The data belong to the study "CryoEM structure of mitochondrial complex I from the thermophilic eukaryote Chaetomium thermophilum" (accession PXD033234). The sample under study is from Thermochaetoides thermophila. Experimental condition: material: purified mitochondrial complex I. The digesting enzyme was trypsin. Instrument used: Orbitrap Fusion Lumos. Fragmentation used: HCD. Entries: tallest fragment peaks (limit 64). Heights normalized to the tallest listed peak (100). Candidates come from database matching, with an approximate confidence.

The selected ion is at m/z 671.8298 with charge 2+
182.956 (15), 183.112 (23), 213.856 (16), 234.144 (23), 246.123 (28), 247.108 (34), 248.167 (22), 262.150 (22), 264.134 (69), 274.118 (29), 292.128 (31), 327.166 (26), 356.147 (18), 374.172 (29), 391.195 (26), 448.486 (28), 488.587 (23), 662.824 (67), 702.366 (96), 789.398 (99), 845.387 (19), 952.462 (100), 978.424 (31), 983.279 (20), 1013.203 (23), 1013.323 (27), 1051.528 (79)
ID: QYVYSPEELSK
Conf.: 0.99
Modified residues: none | Calculated monoisotopic mass: 1341.6452 Da | Intensity explained: 68% | From protein: chitin synthase (CTHT_0030070, G0S3N9) | Residues: 943-953 | Taxon: Chaetomium thermophilum | Stretches of unproven order: Q1-Y2, P6-L9, S10-K11
Explained peaks: 234.144 is y2, 264.134 is a2, 274.118 is b2-H2O, 292.128 is b2, 356.147 is int. PEE, 374.172 is b3-NH3, 391.195 is b3, 662.824 is p-H2O++, 702.366 is y6, 789.398 is y7, 952.462 is y8, 978.424 is b8-H2O, 1051.528 is y9